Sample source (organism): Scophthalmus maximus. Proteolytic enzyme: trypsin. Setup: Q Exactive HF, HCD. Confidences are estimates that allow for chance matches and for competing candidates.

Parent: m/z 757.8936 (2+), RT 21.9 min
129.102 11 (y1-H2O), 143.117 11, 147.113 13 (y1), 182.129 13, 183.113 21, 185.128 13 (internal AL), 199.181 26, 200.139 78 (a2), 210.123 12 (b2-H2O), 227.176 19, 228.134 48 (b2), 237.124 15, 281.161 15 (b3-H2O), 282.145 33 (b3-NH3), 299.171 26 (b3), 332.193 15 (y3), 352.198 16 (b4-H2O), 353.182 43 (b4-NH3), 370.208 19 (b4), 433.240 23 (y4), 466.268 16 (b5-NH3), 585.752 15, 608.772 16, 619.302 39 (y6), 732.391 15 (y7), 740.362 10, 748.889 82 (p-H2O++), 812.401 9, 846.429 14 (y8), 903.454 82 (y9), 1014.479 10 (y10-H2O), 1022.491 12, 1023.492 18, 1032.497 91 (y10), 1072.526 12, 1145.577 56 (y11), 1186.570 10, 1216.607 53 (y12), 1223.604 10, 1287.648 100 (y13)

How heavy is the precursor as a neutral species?
By the relation M = (m/z − 1.00728) × 2, M is 1513.773 Da.

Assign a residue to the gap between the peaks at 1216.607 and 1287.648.
Gap of 71.041 observed, consistent with residue mass 71.037 for alanine (A).

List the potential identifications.
QVAALEGNLGETGQK
Confidence: 99%

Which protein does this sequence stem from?
IF rod domain-containing protein (F2P81_015941, A0A6A4S852), residues 531 to 545 (shared; other genes: 2).

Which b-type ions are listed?
b2, b3 and b4.

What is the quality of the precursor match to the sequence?
Calc. m/z 757.8941, error -0.7 ppm.

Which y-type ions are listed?
y1, y3, y4, y6, y7, y8, y9, y10, y11, y12 and y13.